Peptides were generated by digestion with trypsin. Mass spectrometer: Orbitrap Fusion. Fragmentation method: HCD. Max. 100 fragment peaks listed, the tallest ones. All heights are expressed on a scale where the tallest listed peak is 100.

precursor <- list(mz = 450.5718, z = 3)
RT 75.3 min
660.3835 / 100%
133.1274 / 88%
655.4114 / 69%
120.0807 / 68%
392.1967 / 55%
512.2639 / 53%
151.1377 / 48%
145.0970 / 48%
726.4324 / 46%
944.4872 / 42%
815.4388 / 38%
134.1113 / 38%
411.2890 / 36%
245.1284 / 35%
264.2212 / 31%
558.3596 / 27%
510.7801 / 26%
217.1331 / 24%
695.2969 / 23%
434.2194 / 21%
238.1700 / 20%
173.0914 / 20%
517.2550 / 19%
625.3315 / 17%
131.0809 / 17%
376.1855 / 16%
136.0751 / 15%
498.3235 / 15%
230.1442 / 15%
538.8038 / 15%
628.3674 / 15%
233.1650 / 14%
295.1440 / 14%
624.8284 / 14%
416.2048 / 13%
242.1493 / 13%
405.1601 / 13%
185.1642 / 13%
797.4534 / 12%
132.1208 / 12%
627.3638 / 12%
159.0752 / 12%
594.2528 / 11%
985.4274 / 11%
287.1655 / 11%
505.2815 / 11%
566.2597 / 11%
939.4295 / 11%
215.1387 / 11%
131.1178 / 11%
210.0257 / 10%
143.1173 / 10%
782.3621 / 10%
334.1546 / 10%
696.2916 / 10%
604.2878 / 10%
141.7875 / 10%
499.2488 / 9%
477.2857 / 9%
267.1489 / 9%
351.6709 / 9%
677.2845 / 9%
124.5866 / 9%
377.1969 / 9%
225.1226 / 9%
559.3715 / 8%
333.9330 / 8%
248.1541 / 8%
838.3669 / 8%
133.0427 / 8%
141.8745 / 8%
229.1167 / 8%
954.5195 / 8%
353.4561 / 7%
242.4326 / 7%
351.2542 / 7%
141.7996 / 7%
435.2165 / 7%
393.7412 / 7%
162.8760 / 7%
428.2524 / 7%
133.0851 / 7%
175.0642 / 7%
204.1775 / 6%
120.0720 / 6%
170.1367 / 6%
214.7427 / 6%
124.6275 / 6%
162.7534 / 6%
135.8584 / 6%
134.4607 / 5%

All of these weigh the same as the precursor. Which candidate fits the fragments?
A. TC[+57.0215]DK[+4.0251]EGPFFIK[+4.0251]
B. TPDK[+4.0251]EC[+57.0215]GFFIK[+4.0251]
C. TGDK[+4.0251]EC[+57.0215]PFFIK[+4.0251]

Candidate C, TGDK[+4.0251]EC[+57.0215]PFFIK[+4.0251].

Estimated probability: 99%
Identified fragments:
ion	m/z
y1-H2O	133.1274
y5	655.4114
F immonium	120.0807
internal-PFF	392.1967
y1	151.1377
y7	944.4872
y6	815.4388
y1-NH3	134.1113
y3	411.2890
y2	264.2212
y4	558.3596
b6	695.2969
internal-GDK[+4.0251]E	434.2194
b5-H2O	517.2550
y10^2 isotope	625.3315
a2	131.0809
y8^2	538.8038
y10^2	624.8284
internal-C[+57.0215]PF	405.1601
b2	159.0752
internal-PFFI	505.2815
b6-H2O	677.2845
internal-DK[+4.0251]E	377.1969
C(cam) immonium	133.0427